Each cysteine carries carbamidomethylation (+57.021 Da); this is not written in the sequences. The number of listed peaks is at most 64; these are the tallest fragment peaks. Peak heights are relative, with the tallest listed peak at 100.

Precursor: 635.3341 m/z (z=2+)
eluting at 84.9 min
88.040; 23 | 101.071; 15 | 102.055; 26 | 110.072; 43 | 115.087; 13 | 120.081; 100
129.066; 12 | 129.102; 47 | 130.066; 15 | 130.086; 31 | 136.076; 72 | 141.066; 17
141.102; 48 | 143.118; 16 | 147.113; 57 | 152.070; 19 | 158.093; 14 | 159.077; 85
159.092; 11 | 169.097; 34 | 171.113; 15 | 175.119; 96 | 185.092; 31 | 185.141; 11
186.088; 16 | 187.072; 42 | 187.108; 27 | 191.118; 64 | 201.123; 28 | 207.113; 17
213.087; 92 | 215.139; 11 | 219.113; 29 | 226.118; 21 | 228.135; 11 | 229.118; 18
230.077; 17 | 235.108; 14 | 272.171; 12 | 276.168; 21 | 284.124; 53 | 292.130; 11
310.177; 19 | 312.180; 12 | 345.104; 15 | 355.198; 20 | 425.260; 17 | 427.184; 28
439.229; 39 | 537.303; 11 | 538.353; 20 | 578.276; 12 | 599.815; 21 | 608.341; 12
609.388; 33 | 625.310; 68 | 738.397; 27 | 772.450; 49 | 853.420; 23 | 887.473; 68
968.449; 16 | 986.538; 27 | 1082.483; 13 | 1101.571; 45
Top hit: APDVDYALLHR, 99%
Modified residues: none | Chemical formula: C57H88N16O17 | Error: +1.8 ppm | Backbone bonds with an ion: 10 of 10 | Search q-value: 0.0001 | Order not fixed by the main ion series: none
Peak annotations:
immonium D 88.040
immonium H 110.072
immonium Y 136.076
a2 141.102
y1-NH3 158.093
b2 169.097
y1 175.119
b3 284.124
y2 312.180
y3 425.260
int(PDVD) 427.184
y4 538.353
y10++ 599.815
y5 609.388
y6 772.450
y7 887.473
y8 986.538
y9 1101.571

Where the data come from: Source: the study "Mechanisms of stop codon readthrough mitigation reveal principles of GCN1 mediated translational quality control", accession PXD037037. Species in the dataset: Caenorhabditis elegans and Homo sapiens. Enzyme used for proteolysis: trypsin. Recorded with HCD fragmentation (instrument: Q Exactive HF).